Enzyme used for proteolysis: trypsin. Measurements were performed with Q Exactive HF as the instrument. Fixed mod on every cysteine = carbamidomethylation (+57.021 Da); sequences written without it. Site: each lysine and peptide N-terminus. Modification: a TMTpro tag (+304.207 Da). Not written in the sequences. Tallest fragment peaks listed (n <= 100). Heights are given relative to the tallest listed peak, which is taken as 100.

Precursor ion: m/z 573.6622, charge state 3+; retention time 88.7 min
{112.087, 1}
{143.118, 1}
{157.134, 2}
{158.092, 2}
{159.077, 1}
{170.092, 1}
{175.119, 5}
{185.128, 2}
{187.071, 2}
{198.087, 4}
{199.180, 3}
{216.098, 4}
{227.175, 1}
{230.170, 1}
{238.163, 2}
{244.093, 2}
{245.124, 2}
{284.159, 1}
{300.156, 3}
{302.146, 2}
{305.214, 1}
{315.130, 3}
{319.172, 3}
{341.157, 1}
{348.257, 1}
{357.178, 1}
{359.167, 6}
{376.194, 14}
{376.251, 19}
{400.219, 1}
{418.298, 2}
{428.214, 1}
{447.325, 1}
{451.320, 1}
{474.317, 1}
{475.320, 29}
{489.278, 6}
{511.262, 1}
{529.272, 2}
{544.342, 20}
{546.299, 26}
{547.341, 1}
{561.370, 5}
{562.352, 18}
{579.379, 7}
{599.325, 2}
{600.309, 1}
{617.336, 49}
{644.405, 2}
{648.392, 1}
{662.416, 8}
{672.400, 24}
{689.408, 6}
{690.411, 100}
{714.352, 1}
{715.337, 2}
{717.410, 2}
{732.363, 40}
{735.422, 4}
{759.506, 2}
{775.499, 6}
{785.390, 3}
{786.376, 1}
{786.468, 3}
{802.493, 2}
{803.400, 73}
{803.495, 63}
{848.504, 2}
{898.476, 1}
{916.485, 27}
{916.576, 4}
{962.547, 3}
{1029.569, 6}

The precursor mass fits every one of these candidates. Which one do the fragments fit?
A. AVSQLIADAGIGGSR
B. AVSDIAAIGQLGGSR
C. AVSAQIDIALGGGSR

Final answer: A, AVSQLIADAGIGGSR. Looking at matched b and y ions, we get 16 for A, 8 for B and 8 for C.

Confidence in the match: 0.99
Peaks accounted for: [(112.09, "immonium R-NH3"), (157.13, "internal IA-CO"), (158.09, "y1-NH3"), (159.08, "internal AD-CO"), (175.12, "y1"), (185.13, "internal IA"), (187.07, "internal AD"), (198.09, "internal SQ-H2O"), (199.18, "internal LI-CO"), (216.10, "internal SQ"), (227.18, "internal LI"), (244.09, "internal DAG"), (245.12, "y2-NH3"), (300.16, "internal IAD"), (302.15, "y3-NH3"), (305.21, "intact tag"), (315.13, "internal ADAG"), (319.17, "y3"), (348.26, "a1"), (357.18, "internal DAGI"), (359.17, "y4-NH3"), (376.19, "y4"), (376.25, "b1"), (447.33, "a2"), (475.32, "b2"), (489.28, "y5"), (529.27, "y6-NH3"), (544.34, "b3-H2O"), (546.30, "y6"), (562.35, "b3"), (599.33, "y7-H2O"), (600.31, "y7-NH3"), (617.34, "y7"), (662.42, "a4"), (672.40, "b4-H2O"), (690.41, "b4"), (714.35, "y8-H2O"), (715.34, "y8-NH3"), (732.36, "y8"), (775.50, "a5"), (785.39, "y9-H2O"), (786.38, "y9-NH3"), (786.47, "b5-NH3"), (803.40, "y9"), (803.50, "b5"), (898.48, "y10-H2O"), (916.49, "y10"), (916.58, "b6"), (1029.57, "y11")]